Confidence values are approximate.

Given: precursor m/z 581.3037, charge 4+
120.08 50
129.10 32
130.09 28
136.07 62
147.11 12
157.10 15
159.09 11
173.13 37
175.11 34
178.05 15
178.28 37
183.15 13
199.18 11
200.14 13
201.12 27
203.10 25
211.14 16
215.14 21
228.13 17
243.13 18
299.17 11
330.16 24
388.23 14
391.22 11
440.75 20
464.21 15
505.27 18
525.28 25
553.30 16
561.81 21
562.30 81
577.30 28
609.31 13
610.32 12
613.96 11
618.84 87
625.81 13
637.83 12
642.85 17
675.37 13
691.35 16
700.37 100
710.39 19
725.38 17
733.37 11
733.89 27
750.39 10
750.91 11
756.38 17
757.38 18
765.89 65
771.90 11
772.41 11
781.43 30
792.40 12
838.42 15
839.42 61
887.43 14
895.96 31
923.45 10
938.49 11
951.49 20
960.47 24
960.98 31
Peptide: TTSLELFMYLNEVAGKHGVGR (0.99)
PTMs: none
Matched intensity: 71%
Protein's organism: Mus musculus
Matched peaks: 120.08 [imm(F)]; 129.10 [GV-CO internal]; 136.07 [imm(Y)]; 157.10 [GV internal]; 173.13 [SL-CO internal]; 175.11 [a2]; 200.14 [LN-CO internal]; 201.12 [SL internal]; 203.10 [b2]; 215.14 [LE-CO internal]; 228.13 [LN internal]; 243.13 [LE internal]; 330.16 [SLE internal]; 388.23 [y4]; 391.22 [y8++]; 440.75 [y9++]; 505.27 [y10++]; 525.28 [y5]; 553.30 [y11-H2O++]; 562.30 [y11++]; 610.32 [y12-NH3++]; 618.84 [y12++]; 691.35 [y13-H2O++]; 700.37 [y13++]; 710.39 [y7]; 757.38 [y14-NH3++]; 765.89 [y14++]; 781.43 [y8]; 792.40 [b7]; 839.42 [y15++]; 895.96 [y16++]; 923.45 [b8]; 951.49 [y17-H2O++]; 960.47 [y17++]; 960.98 [y17++ isotope]

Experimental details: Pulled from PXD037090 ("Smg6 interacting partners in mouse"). The sample derives from Mus musculus. The sample: material: chromatoid body from testis; genotype: Smg6 germ-cell conditional knockout (Ngn3-Cre); extract: DDX4 immunoprecipitation (chromatoid body isolation). Proteolysis: trypsin. Data were collected with HCD fragmentation on LTQ Orbitrap Elite.